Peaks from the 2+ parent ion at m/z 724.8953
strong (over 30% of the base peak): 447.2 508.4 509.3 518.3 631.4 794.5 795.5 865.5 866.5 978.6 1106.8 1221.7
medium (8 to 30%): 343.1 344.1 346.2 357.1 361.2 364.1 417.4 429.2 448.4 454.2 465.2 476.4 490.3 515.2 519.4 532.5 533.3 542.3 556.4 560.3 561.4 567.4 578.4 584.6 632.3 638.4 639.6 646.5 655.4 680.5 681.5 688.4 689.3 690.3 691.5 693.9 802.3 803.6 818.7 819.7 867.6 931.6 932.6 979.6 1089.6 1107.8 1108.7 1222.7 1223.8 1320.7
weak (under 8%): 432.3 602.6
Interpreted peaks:
560.3 y4
794.5 y6 +FS
978.6 y8 +AL
1106.8 y9 +K
1320.7 y11 +LT
655.4 b6
542.3 y4-H2O or b5
561.4 y4 iso1
795.5 y6 iso1
979.6 y8 iso1
What it could be:
1) KLTKALFSFAS(ph)R (more likely than not, 80%)
2) KLTKALFS(ph)FASR (less likely, 15%)
Observed mass: 1447.776 Da

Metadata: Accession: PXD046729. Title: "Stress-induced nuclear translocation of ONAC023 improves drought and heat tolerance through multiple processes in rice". The sample under study is from Oryza sativa. Conditions of this sample: strain: Zhonghua 11 (japonica); material: seedlings; extract: anti-FLAG immunoprecipitation, in-gel trypsin digest. Instrument | LTQ Orbitrap Velos. Low-resolution MS/MS; allow 0.5 m/z on fragment masses.